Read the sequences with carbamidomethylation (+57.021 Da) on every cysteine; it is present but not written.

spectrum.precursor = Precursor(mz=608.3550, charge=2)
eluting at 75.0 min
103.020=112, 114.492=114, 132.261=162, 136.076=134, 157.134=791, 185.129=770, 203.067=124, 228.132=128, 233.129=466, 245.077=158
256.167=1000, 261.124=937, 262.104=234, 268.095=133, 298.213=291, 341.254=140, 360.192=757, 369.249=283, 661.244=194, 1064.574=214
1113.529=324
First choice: ALALLPYVINE - 90%
Mods: none
Molecular formula: C58H94N12O16
Matched intensity: 82%
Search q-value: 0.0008
Measured neutral mass: 1214.695 Da
Order taken from the database: A1-L2, L5-I9, N10-E11
Interpreted peaks:
136.076 immonium Y
157.134 a2+
185.129 b2+
228.132 IN internal
233.129 PY-CO internal
245.077 y2-NH3+
256.167 b3+
261.124 PY internal
262.104 y2+
298.213 LAL internal
341.254 a4+
360.192 PYV internal
369.249 b4+

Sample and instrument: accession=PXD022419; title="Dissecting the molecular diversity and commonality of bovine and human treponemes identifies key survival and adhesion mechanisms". The sample: organism: Treponema pedis; material: cell pellet. Proteins were proteolysed with trypsin. Measured on Q Exactive.